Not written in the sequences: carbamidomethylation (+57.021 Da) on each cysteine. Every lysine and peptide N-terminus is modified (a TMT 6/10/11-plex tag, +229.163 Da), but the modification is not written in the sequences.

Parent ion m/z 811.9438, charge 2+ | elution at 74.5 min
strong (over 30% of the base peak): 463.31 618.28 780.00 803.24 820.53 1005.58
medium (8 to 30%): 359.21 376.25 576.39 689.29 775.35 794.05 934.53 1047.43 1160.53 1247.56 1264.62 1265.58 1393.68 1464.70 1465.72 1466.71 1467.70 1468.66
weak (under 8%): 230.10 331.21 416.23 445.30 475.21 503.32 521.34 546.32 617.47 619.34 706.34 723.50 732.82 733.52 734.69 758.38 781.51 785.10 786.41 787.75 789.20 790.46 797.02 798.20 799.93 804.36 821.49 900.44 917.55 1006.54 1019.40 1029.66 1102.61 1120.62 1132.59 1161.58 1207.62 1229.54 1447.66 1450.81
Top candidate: EGSDANPFLSK
P(correct): 0.99
PTMs: only the fixed ones; Formula: C66[13C]8H117N15[15N]2O23; Mass error: +0.8 ppm; Explained intensity: 72%; Bonds covered: 10 of 10; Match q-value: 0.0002; Protein match: Histone-lysine N-methyltransferase, H3 lysine-79 specific (DOT1L, Q8TEK3); Protein's organism: Homo sapiens; Measured neutral mass: 1621.873 Da; Order not shown by the fragments: none
Fragment assignments: a1+ 331.21, b1+ 359.21, y1+ 376.25, b2+ 416.23, y2-H2O+ 445.30, y2+ 463.31, a3+ 475.21, y3+ 576.39, b4+ 618.28, b4+ M+1 619.34, b5+ 689.29, y4-NH3+ 706.34, y4+ 723.50, a6+ 775.35, b6-NH3+ 786.41, precursor-H2O++ 803.24, y5+ 820.53, y5+ M+1 821.49, b7+ 900.44, y6-NH3+ 917.55, y6+ 934.53, y7+ 1005.58, y7+ M+1 1006.54, b8+ 1047.43, y8-H2O+ 1102.61, y8+ 1120.62, a9+ 1132.59, b9+ 1160.53, b9+ M+1 1161.58, y9+ 1207.62, b10-H2O+ 1229.54, b10+ 1247.56, y10+ 1264.62, y10+ M+1 1265.58

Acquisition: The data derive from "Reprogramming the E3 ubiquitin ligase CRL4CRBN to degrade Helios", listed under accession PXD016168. This one is from Homo sapiens. Sample conditions: run type: fraction series; strain: Jurkat; material: cells; health: T-cell acute lymphoblastic leukemia cell line; time: 4 hours; tmt channels: vehicle (DMSO) x3, ALV1 1 µM, ALV2 1 µM; fraction: 4. Proteins were subjected to digestion with trypsin. Peptides were fragmented with CID and the spectra were recorded on Orbitrap Fusion Lumos. Fragment tolerance: 0.5 m/z.